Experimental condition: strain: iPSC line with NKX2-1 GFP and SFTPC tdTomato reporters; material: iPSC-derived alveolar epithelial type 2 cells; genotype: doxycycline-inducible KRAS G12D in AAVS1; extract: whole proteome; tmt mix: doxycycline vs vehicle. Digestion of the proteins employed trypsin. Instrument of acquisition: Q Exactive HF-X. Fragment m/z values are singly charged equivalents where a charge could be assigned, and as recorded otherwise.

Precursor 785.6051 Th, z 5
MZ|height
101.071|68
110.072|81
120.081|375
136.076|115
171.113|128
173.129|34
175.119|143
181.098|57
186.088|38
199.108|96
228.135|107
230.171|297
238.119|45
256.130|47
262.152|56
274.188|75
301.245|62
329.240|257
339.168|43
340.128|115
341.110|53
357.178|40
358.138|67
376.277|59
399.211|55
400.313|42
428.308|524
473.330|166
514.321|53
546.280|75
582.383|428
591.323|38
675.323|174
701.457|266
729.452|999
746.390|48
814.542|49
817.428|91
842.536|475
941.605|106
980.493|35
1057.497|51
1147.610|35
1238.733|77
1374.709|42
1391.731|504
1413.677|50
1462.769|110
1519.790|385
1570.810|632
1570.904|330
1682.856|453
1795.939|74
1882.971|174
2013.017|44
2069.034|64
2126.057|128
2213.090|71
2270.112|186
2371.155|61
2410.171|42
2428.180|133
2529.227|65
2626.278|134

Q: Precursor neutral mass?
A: 3922.989 Da, calculated as (m/z − 1.00728) × 5.

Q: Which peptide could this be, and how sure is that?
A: {"[TMT6plex]-VVPGFIVQGGDPTGTGSGGESIYGAPFK[TMT6plex]DEFHSR": 0.99}

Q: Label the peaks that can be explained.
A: immonium Q = 101.071, immonium H = 110.072, immonium F = 120.081, immonium Y = 136.076, internal PT-CO = 171.113, y1 = 175.119, internal PT-H2O = 181.098, internal QG = 186.088, internal PT = 199.108, internal VQ = 228.135, intact tag = 230.171, internal PTG-H2O = 238.119, internal PTG = 256.130, y2 = 262.152, a1 = 301.245, b1 = 329.240, internal PTGT = 357.178, internal QGGD = 358.138, y3 = 399.211, a2 = 400.313, b2 = 428.308, y4 = 546.280, b4 = 582.383, y5 = 675.323, a5 = 701.457, b5 = 729.452, a6 = 814.542, b6 = 842.536, b7 = 941.605, y7 = 1147.610, y9-NH3 = 1374.709, y9 = 1391.731, y10 = 1462.769, y11 = 1519.790, y12 = 1682.856, y13 = 1795.939, y14 = 1882.971, y16 = 2069.034, y17 = 2126.057, y18 = 2213.090, y19 = 2270.112, y20 = 2371.155, y21-H2O = 2410.171, y21 = 2428.180, y22 = 2529.227, y23 = 2626.278